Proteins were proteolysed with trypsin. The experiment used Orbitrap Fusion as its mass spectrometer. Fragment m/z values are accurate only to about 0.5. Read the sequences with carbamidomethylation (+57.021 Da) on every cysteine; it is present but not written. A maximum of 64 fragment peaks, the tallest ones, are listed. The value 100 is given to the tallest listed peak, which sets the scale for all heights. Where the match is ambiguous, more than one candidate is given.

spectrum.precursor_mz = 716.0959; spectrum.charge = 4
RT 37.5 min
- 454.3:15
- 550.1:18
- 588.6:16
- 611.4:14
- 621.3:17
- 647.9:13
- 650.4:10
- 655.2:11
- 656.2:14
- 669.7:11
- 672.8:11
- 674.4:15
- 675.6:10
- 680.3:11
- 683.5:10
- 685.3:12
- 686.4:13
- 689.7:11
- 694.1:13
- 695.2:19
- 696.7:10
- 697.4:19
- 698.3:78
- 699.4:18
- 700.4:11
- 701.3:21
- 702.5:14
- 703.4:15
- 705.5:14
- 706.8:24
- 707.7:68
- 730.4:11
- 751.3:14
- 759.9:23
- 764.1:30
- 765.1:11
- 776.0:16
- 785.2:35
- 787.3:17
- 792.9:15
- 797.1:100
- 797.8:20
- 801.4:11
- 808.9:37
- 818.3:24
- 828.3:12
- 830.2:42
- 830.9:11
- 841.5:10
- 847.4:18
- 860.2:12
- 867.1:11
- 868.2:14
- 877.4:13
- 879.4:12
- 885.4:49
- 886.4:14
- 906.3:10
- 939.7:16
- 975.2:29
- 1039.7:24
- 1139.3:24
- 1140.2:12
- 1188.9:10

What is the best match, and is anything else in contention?
AHNYVAQEADDYHAFQTLIHIYNK
ID confidence: secure

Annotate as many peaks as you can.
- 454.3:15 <unknown>
- 550.1:18 <unknown>
- 588.6:16 <unknown>
- 611.4:14 <unknown>
- 621.3:17 <unknown>
- 647.9:13 <unknown>
- 650.4:10 <unknown>
- 655.2:11 <unknown>
- 656.2:14 <b6 or y5-H2O>
- 669.7:11 <unknown>
- 672.8:11 <unknown>
- 674.4:15 <y5>
- 675.6:10 <unknown>
- 680.3:11 <unknown>
- 683.5:10 <unknown>
- 685.3:12 <unknown>
- 686.4:13 <unknown>
- 689.7:11 <unknown>
- 694.1:13 <unknown>
- 695.2:19 <unknown>
- 696.7:10 <unknown>
- 697.4:19 <unknown>
- 698.3:78 <unknown>
- 699.4:18 <unknown>
- 700.4:11 <unknown>
- 701.3:21 <unknown>
- 702.5:14 <unknown>
- 703.4:15 <unknown>
- 705.5:14 <unknown>
- 706.8:24 <unknown>
- 707.7:68 <unknown>
- 730.4:11 <unknown>
- 751.3:14 <unknown>
- 759.9:23 <unknown>
- 764.1:30 <unknown>
- 765.1:11 <unknown>
- 776.0:16 <unknown>
- 785.2:35 <unknown>
- 787.3:17 <y6>
- 792.9:15 <unknown>
- 797.1:100 <unknown>
- 797.8:20 <unknown>
- 801.4:11 <unknown>
- 808.9:37 <unknown>
- 818.3:24 <unknown>
- 828.3:12 <unknown>
- 830.2:42 <unknown>
- 830.9:11 <unknown>
- 841.5:10 <unknown>
- 847.4:18 <unknown>
- 860.2:12 <unknown>
- 867.1:11 <b15^2+>
- 868.2:14 <unknown>
- 877.4:13 <unknown>
- 879.4:12 <unknown>
- 885.4:49 <y22^3+ or a8>
- 886.4:14 <unknown>
- 906.3:10 <unknown>
- 939.7:16 <y15^2+>
- 975.2:29 <y16^2+>
- 1039.7:24 <y17^2+>
- 1139.3:24 <y19^2+>
- 1140.2:12 <unknown>
- 1188.9:10 <y20^2+>